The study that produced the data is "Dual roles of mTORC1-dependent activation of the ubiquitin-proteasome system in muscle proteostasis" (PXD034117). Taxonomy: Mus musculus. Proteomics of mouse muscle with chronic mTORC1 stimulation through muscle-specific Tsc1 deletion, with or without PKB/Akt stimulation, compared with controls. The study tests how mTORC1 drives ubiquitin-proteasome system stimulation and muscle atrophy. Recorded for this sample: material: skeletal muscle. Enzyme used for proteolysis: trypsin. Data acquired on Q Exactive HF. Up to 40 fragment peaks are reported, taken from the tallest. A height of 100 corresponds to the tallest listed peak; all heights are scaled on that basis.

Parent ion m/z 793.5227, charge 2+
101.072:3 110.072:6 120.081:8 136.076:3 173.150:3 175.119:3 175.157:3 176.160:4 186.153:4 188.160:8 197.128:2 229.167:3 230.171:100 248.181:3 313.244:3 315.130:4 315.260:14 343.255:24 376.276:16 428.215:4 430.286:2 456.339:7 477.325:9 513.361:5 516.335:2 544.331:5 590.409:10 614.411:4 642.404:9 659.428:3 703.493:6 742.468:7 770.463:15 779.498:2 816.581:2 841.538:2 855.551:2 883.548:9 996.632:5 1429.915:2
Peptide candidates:
* (+229.16)-LLGEQIILTK(+229.16) | confident, 99%
Modifications: a TMT 6/10/11-plex tag on the N-terminus and a TMT 6/10/11-plex tag on K10
Calculated monoisotopic mass: 1585.0220 Da
Precursor mass error: +5.6 ppm
Backbone bonds with an ion: 9 of 9
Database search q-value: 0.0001
Precursor neutral mass: 1585.031 Da
Peak annotations: tag ion (230.17), b1 (343.26), y1 (376.28), b5 (770.46), a1 (315.26), y3 (590.41), b4 (642.40), y2 (477.33), b6 (883.55), b2 (456.34), a5 (742.47), y4 (703.49), b7 (996.63), b3 (513.36), internal-LGEQ (428.22), a4 (614.41), internal-GEQ (315.13), imm. Q (101.07), a6 (855.55), y5 (816.58)